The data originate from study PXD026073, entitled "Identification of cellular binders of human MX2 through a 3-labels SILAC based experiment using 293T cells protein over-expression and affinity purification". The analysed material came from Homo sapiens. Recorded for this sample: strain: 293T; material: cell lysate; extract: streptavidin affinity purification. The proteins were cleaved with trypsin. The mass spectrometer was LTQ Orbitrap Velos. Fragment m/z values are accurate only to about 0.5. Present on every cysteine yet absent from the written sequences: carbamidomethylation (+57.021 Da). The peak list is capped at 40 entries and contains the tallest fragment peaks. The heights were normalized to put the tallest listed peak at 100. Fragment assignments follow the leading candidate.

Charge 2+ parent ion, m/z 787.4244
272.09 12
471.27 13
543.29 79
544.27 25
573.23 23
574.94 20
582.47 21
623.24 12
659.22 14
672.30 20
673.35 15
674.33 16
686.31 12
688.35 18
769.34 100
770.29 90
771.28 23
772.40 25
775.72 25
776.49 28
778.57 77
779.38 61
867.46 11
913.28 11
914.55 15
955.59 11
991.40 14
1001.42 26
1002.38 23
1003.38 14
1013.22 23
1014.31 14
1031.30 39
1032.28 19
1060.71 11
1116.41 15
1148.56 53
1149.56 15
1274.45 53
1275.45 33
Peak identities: 543.29 (y5), 672.30 (y6 +E), 1001.42 (y9 +TDL), 1274.45 (y12 +GSE), 573.23 (b5), 674.33 (b6 +T), 1031.30 (b9 +DLE), 1013.22 (b9-H2O), 272.09 (a2), 778.57 (precursor-H2O(2+)), 544.27 (y5 13C), 1014.31 (b9-H2O 13C), 1032.28 (b9 13C), 1275.45 (y12 13C)
Peptide: WIGSETDLEPPVVK(+4)
P(correct): 0.85
Lower-ranked matches: anything else, probability 0.15
Calculated mass: 1572.8337 Da
Share of listed intensity explained: 41%
Bond coverage: 5 of 13
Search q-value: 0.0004
Taxon: Homo sapiens
Observed mass: 1572.834 Da
Order not shown by the fragments: W1-I2, G3-E5, D7-L8, P10-K14